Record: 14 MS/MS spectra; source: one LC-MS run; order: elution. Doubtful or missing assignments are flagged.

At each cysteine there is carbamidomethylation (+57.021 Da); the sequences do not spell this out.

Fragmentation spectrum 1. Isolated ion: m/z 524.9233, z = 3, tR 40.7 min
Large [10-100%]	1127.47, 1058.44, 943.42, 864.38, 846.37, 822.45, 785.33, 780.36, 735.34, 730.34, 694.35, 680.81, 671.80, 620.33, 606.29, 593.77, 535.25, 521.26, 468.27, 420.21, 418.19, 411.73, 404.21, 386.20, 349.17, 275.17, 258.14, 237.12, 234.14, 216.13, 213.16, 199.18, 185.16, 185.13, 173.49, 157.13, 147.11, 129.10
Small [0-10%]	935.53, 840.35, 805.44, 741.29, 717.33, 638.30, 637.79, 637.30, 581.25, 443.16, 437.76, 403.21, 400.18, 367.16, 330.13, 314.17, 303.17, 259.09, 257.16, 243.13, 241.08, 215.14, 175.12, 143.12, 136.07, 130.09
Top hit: IVSSKDYCVTAN(deam)SK
Est. probability: 99%
Next best: -
Molecular formula: C66H109N17O25S | Theoretical neutral mass: 1571.7501 Da | Bonds covered: 12 of 13 | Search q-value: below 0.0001
Ions assigned:
- 185.16: a2
- 129.10: y1-H2O
- 234.14: y2
- 680.81: y12++
- 521.26: y5
- 213.16: b2
- 147.11: y1
- 1058.44: y9
- 349.17: y3
- 730.34: y13++
- 780.36: y7
- 216.13: y2-H2O
- 418.19: int SSKD
- 420.21: y4
- 943.42: y8
- 593.77: y10++
- 620.33: y6
- 671.80: y12-H2O++
- 130.09: y1-NH3
- 136.07: immonium Y
- 303.17: int SSK

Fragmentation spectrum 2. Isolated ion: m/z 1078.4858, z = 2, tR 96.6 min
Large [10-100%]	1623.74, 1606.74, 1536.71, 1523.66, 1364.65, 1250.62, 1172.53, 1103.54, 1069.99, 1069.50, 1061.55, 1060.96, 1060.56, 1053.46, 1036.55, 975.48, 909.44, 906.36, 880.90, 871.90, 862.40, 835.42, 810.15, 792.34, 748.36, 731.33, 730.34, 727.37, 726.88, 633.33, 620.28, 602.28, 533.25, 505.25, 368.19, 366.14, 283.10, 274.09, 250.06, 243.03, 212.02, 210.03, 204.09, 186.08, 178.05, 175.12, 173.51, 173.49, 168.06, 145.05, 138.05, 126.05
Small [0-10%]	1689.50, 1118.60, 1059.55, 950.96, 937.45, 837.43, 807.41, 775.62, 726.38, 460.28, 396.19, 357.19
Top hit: AN(-nh3)NLHSGDNFQLNDSEIER
Est. probability: 35%
Next best: ANN(-nh3)LHSGDNFQLNDSEIER 35%; other 30%
Ions assigned (best match):
- 1069.99: prec-NH3++
- 880.90: y15++
- 633.33: y5
- 533.25: b5
- 1623.74: y14
- 620.28: b6
- 505.25: a5
- 1069.50: prec-H2O++
- 283.10: b3
- 748.36: y6
- 602.28: b6-H2O
- 862.40: y7
- 175.12: y1
- 792.34: b8
- 1536.71: y13
- 975.48: y8
- 1103.54: y9
- 871.90: y15-H2O++
- 906.36: b9
- 1523.66: b14
- 731.33: y6-NH3
- 1364.65: y11
- 1606.74: y14-NH3
- 1250.62: y10
- 730.34: y6-H2O
- 1053.46: b10
- 396.19: b4
- 937.45: y16++

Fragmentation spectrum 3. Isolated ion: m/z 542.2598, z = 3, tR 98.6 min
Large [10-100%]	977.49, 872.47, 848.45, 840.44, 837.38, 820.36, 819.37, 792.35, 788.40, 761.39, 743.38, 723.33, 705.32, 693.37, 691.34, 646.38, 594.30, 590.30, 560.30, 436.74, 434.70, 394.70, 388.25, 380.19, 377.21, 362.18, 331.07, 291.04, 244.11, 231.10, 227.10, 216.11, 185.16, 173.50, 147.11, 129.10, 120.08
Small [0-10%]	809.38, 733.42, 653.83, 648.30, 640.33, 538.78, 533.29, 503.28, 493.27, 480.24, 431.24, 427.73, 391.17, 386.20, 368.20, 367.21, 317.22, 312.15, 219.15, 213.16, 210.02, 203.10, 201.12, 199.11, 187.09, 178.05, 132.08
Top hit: ELHLN(deam)DNPMGDAGLK
Est. probability: 98%
Next best: -
Molecular formula: C68H109N19O25S | Theoretical neutral mass: 1623.7563 Da | Bonds covered: 10 of 14 | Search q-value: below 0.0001
Ions assigned:
- 560.30: y6
- 837.38: b7
- 691.34: y7
- 394.70: y8++
- 388.25: y4
- 788.40: y8
- 380.19: b3
- 820.36: b7-NH3
- 723.33: b6
- 129.10: y1-H2O
- 819.37: b7-H2O
- 147.11: y1
- 705.32: b6-H2O
- 362.18: b3-H2O
- 590.30: b5-H2O
- 317.22: y3
- 809.38: a7
- 493.27: b4
- 503.28: y5

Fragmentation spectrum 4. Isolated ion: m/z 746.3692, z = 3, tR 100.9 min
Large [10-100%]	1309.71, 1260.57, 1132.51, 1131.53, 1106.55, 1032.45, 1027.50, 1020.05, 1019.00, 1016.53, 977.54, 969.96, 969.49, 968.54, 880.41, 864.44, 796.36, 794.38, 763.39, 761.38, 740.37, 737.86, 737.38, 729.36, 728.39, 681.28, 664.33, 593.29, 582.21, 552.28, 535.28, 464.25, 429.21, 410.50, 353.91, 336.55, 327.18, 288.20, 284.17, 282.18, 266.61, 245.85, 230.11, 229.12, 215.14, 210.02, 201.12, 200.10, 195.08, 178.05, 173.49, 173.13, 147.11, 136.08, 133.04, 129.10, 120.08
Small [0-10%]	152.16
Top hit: LSVSGRDDN(deam)SVELTVAEGPYK
Est. probability: 90%
Next best: -
Molecular formula: C95H153N25O37 | Theoretical neutral mass: 2236.0859 Da | Bonds covered: 10 of 20
Ions assigned:
- 864.44: y8
- 664.33: y6
- 763.39: y7
- 464.25: y4
- 201.12: b2
- 977.54: y9
- 1019.00: y19++
- 129.10: y1-H2O
- 737.86: b14++
- 593.29: y5
- 1106.55: y10
- 1131.53: b11
- 1260.57: b12
- 282.18: b3-H2O
- 740.37: prec-H2O+++
- 1032.45: b10
- 173.13: a2
- 136.08: immonium Y
- 147.11: y1

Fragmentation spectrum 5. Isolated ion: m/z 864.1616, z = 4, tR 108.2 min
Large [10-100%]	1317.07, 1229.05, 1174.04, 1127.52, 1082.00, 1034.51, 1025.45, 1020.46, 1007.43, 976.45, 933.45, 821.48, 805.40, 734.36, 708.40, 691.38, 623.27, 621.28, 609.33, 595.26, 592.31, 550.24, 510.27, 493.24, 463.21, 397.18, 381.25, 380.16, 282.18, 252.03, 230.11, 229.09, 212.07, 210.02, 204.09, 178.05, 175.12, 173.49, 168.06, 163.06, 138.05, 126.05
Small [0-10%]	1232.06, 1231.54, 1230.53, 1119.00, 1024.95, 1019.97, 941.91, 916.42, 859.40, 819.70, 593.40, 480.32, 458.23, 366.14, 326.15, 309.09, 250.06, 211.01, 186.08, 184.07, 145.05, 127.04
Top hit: NNPAIVVIGNN(deam)GQINYDHQNDGATQALASCQR
Est. probability: 90%
Next best: -
Molecular formula: C142H225N47O52S | Theoretical neutral mass: 3452.6127 Da | Bonds covered: 18 of 31
Ions assigned:
- 621.28: y5
- 734.36: y6
- 550.24: y4
- 805.40: y7
- 397.18: b4
- 510.27: b5
- 609.33: b6
- 708.40: b7
- 229.09: b2
- 463.21: y3
- 933.45: y8
- 380.16: b4-NH3
- 592.31: b6-NH3
- 691.38: b7-NH3
- 1025.45: y18++ iso1
- 282.18: int PAI
- 212.07: b2-NH3
- 493.24: b5-NH3
- 381.25: int PAIV
- 230.11: int TQ
- 1317.07: y24++
- 821.48: b8
- 1034.51: y9
- 175.12: y1
- 1174.04: y21++
- 1024.95: y18++
- 1231.54: y22++
- 326.15: b3
- 480.32: int PAIVV
- 458.23: y8-H2O++
- 593.40: int PAIVVI
- 916.42: y8-NH3

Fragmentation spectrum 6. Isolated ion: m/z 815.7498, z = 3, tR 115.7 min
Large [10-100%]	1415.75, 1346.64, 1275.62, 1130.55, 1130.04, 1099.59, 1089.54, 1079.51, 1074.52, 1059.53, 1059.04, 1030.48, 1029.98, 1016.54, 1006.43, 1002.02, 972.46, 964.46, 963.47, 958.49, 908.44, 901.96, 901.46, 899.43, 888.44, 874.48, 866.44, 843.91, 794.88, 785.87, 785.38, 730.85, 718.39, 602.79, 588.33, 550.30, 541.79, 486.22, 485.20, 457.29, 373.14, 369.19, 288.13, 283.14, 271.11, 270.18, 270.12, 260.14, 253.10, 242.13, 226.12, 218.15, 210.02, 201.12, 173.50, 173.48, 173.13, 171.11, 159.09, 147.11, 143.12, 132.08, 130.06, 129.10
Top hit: VAVYSPHTAYDAAPQGVNSWLAK
Est. probability: 90%
Next best: -
Molecular formula: C112H165N29O33 | Theoretical neutral mass: 2444.2125 Da | Bonds covered: 10 of 22
Ions assigned:
- 550.30: y10++
- 159.09: immonium W
- 1099.59: y10
- 874.48: y8
- 1346.64: b13
- 1079.51: y20-H2O++
- 171.11: b2
- 218.15: y2
- 147.11: y1
- 143.12: a2
- 718.39: y6
- 129.10: y1-H2O
- 541.79: y10-NH3++
- 963.47: y18++
- 201.12: y2-NH3
- 283.14: int PQG
- 270.18: b3
- 1089.54: b10
- 602.79: b11++

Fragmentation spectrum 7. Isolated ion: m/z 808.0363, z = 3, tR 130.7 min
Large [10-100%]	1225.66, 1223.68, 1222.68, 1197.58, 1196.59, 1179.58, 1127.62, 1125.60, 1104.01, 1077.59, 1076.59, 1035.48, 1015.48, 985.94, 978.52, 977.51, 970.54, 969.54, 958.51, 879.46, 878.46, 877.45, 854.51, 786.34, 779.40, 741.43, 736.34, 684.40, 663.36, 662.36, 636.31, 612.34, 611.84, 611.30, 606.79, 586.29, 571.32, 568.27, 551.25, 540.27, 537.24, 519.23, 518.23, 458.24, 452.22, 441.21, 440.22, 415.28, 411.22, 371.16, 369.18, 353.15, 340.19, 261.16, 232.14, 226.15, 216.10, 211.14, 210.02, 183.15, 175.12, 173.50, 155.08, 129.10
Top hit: not identified

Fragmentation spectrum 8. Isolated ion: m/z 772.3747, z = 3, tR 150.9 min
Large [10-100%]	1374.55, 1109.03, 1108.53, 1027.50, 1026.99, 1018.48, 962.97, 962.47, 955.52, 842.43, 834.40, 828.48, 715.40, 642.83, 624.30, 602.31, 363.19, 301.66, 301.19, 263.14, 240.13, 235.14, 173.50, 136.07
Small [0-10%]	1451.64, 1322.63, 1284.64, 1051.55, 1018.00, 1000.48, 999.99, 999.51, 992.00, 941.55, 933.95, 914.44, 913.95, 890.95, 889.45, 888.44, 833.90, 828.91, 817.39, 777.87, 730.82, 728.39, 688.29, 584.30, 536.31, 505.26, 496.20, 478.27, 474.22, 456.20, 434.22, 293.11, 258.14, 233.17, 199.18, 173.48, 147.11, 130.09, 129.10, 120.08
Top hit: VYEGSILEADCDILIPAASEK with a sodium ion in place of a proton (+21.982 Da); the site is not settled
Est. probability: 90%
Next best: -
Ions assigned:
- 602.31: y6
- 235.14: a2
- 1027.50: y19++ iso1
- 136.07: immonium Y
- 1026.99: y19++
- 263.14: b2
- 828.48: y8
- 962.47: b9
- 715.40: y7
- 1109.03: y20++ iso1
- 1018.48: y19-NH3++
- 1108.53: y20++
- 240.13: int PAA
- 363.19: y3
- 301.66: y6++
- 1374.55: b12
- 293.11: int YE
- 147.11: y1
- 434.22: y4
- 129.10: y1-H2O
- 584.30: y6-H2O
- 833.90: y15++
- 505.26: y5
- 1018.00: y19-H2O++
- 941.55: y9
- 258.14: y2-H2O
- 933.95: y17++
- 130.09: y1-NH3
- 456.20: int PAASE

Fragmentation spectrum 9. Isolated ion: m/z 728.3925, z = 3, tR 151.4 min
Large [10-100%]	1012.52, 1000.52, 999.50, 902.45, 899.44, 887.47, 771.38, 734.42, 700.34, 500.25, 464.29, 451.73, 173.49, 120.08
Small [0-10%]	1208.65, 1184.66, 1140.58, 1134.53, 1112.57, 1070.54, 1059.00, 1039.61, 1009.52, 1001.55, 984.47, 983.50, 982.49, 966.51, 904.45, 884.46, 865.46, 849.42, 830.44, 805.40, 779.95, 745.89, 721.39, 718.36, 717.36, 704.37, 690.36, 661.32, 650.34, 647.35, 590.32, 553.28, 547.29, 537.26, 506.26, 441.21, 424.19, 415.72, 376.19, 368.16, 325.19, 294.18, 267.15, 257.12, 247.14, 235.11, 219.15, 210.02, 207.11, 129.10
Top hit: LGPPVPDPNLLAPPSGNPAGFR
Est. probability: 90%
Next best: -
Molecular formula: C100H155N27O28 | Theoretical neutral mass: 2182.1535 Da | Bonds covered: 8 of 21 | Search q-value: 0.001 | Termini: one end was not made by the enzyme
Ions assigned:
- 500.25: y10++
- 999.50: y10
- 902.45: y9
- 120.08: immonium F
- 451.73: y9++
- 464.29: b5
- 887.47: b9
- 1184.66: b12
- 805.40: y8
- 718.36: y7
- 1070.54: y11
- 547.29: y5
- 506.26: int PPVPD
- 745.89: y15-NH3++
- 537.26: int PDPNL
- 325.19: int PNL

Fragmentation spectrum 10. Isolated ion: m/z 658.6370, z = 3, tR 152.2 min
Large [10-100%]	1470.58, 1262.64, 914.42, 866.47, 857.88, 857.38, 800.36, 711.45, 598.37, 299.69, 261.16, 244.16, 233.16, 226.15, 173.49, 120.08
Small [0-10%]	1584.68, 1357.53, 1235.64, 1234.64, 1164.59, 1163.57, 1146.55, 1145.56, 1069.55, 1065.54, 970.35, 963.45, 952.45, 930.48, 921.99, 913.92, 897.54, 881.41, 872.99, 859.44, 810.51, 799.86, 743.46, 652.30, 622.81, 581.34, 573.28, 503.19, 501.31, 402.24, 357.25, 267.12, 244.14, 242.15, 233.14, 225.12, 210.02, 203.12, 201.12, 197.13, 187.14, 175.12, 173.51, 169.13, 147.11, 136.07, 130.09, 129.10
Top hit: FLDGDEMTLADCNLLPK + a sodium ion in place of a proton (+21.982 Da) (site open)
Est. probability: 90%
Next best: -
Ions assigned:
- 120.08: immonium F
- 244.16: y2
- 233.16: a2
- 857.88: y15++ iso1
- 857.38: y15++
- 261.16: b2
- 914.42: y16++ iso1
- 226.15: y2-H2O
- 147.11: y1
- 129.10: y1-H2O
- 913.92: y16++
- 799.86: y14++
- 130.09: y1-NH3
- 1065.54: y9
- 357.25: y3
- 952.45: y8
- 881.41: y7

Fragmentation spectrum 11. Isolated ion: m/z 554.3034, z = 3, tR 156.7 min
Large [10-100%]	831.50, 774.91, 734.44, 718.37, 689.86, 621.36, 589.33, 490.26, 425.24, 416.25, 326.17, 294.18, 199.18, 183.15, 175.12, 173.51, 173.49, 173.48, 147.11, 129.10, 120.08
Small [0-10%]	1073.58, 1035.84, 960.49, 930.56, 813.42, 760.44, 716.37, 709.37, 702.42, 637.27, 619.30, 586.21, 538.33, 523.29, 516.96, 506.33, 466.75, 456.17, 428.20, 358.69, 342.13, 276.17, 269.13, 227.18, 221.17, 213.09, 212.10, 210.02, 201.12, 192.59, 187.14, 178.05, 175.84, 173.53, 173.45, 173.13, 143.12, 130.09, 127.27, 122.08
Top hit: N(deam)PENFKVPLDVIFK
Est. probability: 70%
Next best: NPEN(deam)FKVPLDVIFK 25%
Ions assigned (best match):
- 831.50: y7
- 416.25: y7++
- 129.10: y1-H2O
- 621.36: y5
- 120.08: immonium F
- 425.24: int VPLD
- 294.18: y2
- 734.44: y6
- 326.17: int PLD
- 147.11: y1
- 538.33: int PLDVI
- 276.17: y2-H2O
- 586.21: b5-NH3
- 130.09: y1-NH3
- 342.13: b3
- 506.33: y4
- 456.17: b4
- 930.56: y8
- 213.09: b2

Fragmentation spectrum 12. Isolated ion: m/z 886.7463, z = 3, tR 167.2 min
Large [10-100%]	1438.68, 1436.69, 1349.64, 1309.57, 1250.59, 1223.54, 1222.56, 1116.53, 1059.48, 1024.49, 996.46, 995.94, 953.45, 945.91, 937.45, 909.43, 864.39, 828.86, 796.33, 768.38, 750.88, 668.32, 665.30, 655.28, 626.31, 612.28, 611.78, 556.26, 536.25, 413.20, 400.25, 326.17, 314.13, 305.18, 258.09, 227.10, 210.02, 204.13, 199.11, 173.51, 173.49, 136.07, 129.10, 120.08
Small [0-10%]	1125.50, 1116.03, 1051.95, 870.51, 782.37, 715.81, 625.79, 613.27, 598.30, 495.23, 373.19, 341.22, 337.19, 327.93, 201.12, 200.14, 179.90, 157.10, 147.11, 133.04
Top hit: LGPCLQVYAPEVSPESIMECATGK with a sodium ion in place of a proton (+21.982 Da); the site is not settled
Est. probability: 90%
Next best: -
Ions assigned:
- 1222.56: y11
- 612.28: y11++ iso1
- 996.46: y9
- 611.78: y11++
- 796.33: y7
- 828.86: y15++
- 1059.48: y19++
- 1116.53: y20++ iso1
- 665.30: y6
- 1250.59: b11
- 945.91: y17++
- 136.07: immonium Y
- 1309.57: y12
- 413.20: int VSPE
- 204.13: y2
- 129.10: y1-H2O
- 314.13: int SPE
- 1349.64: b12
- 536.25: y5
- 909.43: y8
- 1436.69: b13
- 864.39: y16++
- 655.28: y12++
- 305.18: y3
- 1125.50: y10
- 1116.03: y20++
- 341.22: int LQV
- 147.11: y1
- 133.04: immonium C(cam)

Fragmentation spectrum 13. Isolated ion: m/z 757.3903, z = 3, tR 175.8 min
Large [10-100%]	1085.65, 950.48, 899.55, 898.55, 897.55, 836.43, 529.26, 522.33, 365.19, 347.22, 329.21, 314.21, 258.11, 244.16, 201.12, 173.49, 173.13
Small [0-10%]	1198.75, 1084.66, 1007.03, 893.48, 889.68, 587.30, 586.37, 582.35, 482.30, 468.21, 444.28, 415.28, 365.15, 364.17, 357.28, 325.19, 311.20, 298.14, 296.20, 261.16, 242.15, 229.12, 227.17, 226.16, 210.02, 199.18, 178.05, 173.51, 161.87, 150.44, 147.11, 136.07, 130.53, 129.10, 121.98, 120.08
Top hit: EGALDLSGLSAVDTSQLFSIPK + a sodium ion in place of a proton (+21.982 Da) (site open)
Est. probability: 40%
Next best: other 60%
Ions assigned:
- 244.16: y2
- 950.48: y18++
- 836.43: y16++
- 258.11: b3
- 468.21: b5-H2O
- 226.16: y2-H2O
- 1007.03: y19++
- 120.08: immonium F
- 444.28: y4
- 147.11: y1
- 129.10: y1-H2O

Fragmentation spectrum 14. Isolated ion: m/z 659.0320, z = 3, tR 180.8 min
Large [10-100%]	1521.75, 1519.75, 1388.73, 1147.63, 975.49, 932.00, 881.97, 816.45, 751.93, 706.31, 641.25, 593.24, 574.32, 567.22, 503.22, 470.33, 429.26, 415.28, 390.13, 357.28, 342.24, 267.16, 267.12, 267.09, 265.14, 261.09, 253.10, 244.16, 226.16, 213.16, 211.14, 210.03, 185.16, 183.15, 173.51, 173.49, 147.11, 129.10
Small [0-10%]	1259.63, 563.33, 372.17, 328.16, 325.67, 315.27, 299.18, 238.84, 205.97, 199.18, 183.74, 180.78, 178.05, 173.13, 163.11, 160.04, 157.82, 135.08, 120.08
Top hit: LVMEELLPTLQTDLLPK with a sodium ion in place of a proton (+21.982 Da) (unlocalised)
Est. probability: 40%
Next best: other 60%
Ions assigned:
- 185.16: a2
- 244.16: y2
- 881.97: y15++
- 1147.63: y10
- 213.16: b2
- 816.45: y14++
- 574.32: y10++
- 390.13: int MEE
- 751.93: y13++
- 147.11: y1
- 503.22: int MEEL
- 129.10: y1-H2O
- 470.33: y4
- 226.16: y2-H2O
- 372.17: int EEL

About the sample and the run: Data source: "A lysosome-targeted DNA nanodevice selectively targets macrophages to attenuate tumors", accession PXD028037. Taxon: Mus musculus. Cleavage enzyme: trypsin. For these measurements the instrument was Orbitrap Fusion Lumos and fragmentation was done by HCD.